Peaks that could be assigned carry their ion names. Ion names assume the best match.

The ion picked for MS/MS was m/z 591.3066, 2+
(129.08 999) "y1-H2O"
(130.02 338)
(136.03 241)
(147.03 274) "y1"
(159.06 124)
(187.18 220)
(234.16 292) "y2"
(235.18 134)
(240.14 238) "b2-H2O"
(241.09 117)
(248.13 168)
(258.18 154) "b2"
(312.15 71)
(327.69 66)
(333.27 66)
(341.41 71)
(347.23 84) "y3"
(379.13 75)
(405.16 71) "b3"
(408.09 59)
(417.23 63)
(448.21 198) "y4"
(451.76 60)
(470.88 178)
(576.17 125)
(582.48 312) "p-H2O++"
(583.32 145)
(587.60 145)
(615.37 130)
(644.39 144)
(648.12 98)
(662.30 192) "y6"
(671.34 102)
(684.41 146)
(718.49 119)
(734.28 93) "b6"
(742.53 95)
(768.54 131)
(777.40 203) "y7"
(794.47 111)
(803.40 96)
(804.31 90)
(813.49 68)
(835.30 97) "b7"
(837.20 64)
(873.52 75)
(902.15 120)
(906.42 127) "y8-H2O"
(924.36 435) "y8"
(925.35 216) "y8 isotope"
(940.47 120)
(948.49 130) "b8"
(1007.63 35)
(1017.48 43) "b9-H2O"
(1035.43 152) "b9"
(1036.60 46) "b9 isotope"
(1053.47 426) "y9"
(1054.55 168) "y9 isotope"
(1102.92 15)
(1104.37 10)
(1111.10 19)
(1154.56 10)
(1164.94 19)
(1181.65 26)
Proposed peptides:
- KEFDVDTLSK: secure, 99%
Modified residues: none
Molecular formula: C52H84N12O19
Error: +0.9 ppm
Matched intensity: 53%
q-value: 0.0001
Species: Mus musculus
Neutral mass: 1180.599 Da
Residues whose order the peaks leave open: V5-D6

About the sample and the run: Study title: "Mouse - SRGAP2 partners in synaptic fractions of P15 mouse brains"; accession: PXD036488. The sample material stems from Mus musculus. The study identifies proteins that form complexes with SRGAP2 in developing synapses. Proteolysis: trypsin. Mass spectrometer: Orbitrap Fusion. Fragmentation method: HCD. Fragment tolerance: 0.5 m/z.